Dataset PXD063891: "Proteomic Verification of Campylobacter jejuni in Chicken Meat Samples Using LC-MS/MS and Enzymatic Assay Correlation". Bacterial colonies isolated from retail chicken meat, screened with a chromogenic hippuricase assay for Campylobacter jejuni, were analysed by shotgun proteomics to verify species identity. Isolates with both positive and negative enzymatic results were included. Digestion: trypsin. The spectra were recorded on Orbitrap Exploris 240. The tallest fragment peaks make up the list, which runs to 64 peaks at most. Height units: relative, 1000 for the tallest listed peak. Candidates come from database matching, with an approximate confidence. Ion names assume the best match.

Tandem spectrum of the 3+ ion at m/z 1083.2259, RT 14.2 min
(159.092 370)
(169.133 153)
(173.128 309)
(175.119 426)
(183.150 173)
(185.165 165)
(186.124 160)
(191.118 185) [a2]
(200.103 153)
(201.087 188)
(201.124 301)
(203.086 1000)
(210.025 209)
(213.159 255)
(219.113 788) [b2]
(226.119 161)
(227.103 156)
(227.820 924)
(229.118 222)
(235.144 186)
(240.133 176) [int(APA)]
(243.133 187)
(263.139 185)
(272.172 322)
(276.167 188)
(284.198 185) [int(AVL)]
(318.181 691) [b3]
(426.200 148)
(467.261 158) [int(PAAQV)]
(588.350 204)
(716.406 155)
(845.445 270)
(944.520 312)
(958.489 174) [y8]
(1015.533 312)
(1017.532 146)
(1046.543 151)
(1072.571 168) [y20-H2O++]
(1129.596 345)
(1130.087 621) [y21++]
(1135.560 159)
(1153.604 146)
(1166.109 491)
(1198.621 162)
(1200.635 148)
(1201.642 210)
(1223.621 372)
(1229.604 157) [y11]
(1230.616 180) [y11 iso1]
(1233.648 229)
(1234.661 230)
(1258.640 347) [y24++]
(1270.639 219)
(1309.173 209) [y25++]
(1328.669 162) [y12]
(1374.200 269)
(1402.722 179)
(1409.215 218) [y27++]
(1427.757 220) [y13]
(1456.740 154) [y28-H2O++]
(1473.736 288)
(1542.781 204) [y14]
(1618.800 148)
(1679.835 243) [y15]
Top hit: FAVLAETADAPAAQVIHDVVVGDYTDFATLK
Match probability: 0.90
Lower-ranked matches: none close
Mods: none
Chemical formula: C148H227N35O47
Bonds covered: 12 of 30
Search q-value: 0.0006
Order not shown by the fragments: F1-A2, A5-E6, A8-A10, P11-I16, V21-D23, Y24-K31